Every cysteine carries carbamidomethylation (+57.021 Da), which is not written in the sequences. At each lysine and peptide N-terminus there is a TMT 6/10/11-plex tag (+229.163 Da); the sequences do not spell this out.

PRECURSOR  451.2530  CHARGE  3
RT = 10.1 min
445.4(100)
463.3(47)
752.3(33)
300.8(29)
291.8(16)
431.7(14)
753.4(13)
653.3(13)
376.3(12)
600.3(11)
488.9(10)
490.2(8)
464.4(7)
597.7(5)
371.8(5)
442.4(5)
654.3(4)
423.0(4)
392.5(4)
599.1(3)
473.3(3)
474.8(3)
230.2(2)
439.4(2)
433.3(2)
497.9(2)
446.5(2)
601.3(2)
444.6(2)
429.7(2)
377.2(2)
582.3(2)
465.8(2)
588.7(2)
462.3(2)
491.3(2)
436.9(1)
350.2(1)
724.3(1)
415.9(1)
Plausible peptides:
#1 MEYVHSK | 0.99
Mods: only the fixed ones | Precursor error: +0.0 ppm | Matched intensity: 54% | Cleavages seen: 5 of 6 | Observed mass: 1350.737 Da
Peak identities:
* 463.3 = y2
* 752.3 = b4
* 300.8 = y3++
* 431.7 = y5++
* 753.4 = b4 13C
* 653.3 = b3
* 376.3 = y1
* 600.3 = y3
* 488.9 = b6++
* 490.2 = b2
* 464.4 = y2 13C
* 654.3 = b3 13C
* 601.3 = y3 13C
* 377.2 = y1 13C
* 491.3 = b2 13C

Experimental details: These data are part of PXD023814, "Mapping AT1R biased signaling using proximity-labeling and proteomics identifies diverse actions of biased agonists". The sample comes from Homo sapiens. Recorded for this sample: material: cells (streptavidin-enriched proximity-labeled proteins); genotype: doxycycline-inducible AT1R-APEX overexpression; extract: biotin-streptavidin enrichment; method: TMT multiplexed labeling, Orbitrap. The peptides come from proteins digested with trypsin. The method of fragmentation was CID. Fragment tolerance: 0.5 m/z.